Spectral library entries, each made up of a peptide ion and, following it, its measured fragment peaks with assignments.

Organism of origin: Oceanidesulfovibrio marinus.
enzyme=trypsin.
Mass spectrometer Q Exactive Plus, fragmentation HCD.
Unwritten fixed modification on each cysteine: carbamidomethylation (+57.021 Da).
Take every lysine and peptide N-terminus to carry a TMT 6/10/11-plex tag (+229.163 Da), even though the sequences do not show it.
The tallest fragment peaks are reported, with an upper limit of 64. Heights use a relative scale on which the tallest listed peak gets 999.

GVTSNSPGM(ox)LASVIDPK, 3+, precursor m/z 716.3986
1. mz 136.0755 abund 304
2. mz 155.0814 abund 45
3. mz 229.1179 abund 51
4. mz 230.1699 abund 141 <tag ion>
5. mz 235.1437 abund 44
6. mz 237.1677 abund 35 <y2^2+>
7. mz 248.1803 abund 87
8. mz 254.1493 abund 44
9. mz 288.0822 abund 29
10. mz 302.1164 abund 137 <internal PGM(ox)>
11. mz 333.6914 abund 33
12. mz 343.2535 abund 88
13. mz 376.2749 abund 168 <y1>
14. mz 386.2594 abund 35 <b2>
15. mz 388.2101 abund 38
16. mz 415.1997 abund 40 <internal PGM(ox)L>
17. mz 420.7419 abund 113
18. mz 429.7467 abund 38
19. mz 433.2964 abund 69
20. mz 442.3218 abund 266
21. mz 456.2434 abund 31
22. mz 456.7370 abund 39
23. mz 465.2477 abund 95
24. mz 470.2761 abund 166
25. mz 472.3252 abund 32
26. mz 473.3278 abund 999 <y2>
27. mz 476.7504 abund 68
28. mz 479.2809 abund 36
29. mz 487.3061 abund 33 <b3>
30. mz 529.1879 abund 56
31. mz 529.7601 abund 78
32. mz 530.2554 abund 79
33. mz 534.3442 abund 28
34. mz 535.8237 abund 38
35. mz 538.7651 abund 94
36. mz 563.3081 abund 85
37. mz 574.3428 abund 51 <b4>
38. mz 586.7960 abund 40
39. mz 588.3546 abund 134 <y3>
40. mz 591.3658 abund 72
41. mz 595.3072 abund 46
42. mz 598.8266 abund 33
43. mz 600.2260 abund 43
44. mz 630.3673 abund 41
45. mz 631.3698 abund 202
46. mz 678.3982 abund 54
47. mz 683.4283 abund 44 <y4-H2O>
48. mz 688.3818 abund 95 <b5>
49. mz 701.4387 abund 141 <y4>
50. mz 757.3983 abund 57 <b6-H2O>
51. mz 775.4138 abund 262 <b6>
52. mz 800.5069 abund 30 <y5>
53. mz 834.4412 abund 30
54. mz 840.4756 abund 44
55. mz 864.4608 abund 53
56. mz 887.5386 abund 70 <y6>
57. mz 929.4880 abund 48 <b8>
58. mz 957.5570 abund 42
59. mz 965.5103 abund 47
60. mz 970.5046 abund 41
61. mz 1041.5404 abund 139
62. mz 1070.6405 abund 37
63. mz 1076.5229 abund 54 <b9>
64. mz 1204.6041 abund 47
How sure: 99%